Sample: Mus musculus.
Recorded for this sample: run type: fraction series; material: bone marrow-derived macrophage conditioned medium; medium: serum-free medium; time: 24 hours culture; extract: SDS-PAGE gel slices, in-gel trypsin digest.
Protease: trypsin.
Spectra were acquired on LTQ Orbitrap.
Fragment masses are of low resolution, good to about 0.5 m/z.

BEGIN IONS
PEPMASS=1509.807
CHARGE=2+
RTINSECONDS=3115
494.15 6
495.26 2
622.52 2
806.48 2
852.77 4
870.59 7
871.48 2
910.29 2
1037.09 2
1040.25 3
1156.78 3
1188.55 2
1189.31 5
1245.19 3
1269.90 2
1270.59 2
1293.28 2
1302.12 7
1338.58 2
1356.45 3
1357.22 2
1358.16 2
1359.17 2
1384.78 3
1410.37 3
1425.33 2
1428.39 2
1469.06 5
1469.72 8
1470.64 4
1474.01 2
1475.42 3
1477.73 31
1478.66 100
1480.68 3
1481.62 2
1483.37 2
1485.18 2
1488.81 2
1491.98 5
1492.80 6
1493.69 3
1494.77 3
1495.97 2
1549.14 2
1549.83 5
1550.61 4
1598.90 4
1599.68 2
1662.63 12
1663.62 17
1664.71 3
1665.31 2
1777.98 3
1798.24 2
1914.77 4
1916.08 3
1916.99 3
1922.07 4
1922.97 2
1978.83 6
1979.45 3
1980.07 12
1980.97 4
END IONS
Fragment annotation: 1662.63: y_15+ | 1469.72: b_15+ | 870.59: b_8+ | 494.15: y_4+ | 1492.80: y_13+ | 1978.83: y_19+ | 1549.83: y_14+ | 1922.07: y_18+ | 1470.64: b_15+ 13C | 1356.45: b_14+ | 1245.19: y_24++ | 1493.69: y_13+ 13C | 1777.98: y_16+ | 622.52: y_5+ | 1338.58: b_14-H2O+ | 806.48: y_7+ | 1922.97: y_18+ 13C | 871.48: b_8+ 13C | 495.26: y_4+ 13C
Candidates:
1. SITDIINIGIGGSDLGPLM[+15.9949]VTEALKPYSK (0.99)
Formula: C134H224N32O44S
Calculated monoisotopic mass: 3017.5995 Da
Share of listed intensity explained: 23%
Order taken from the database: S1-I5, I6-I8, G9-I10, G12-S13, P17-E22, A23-L24, P26-K29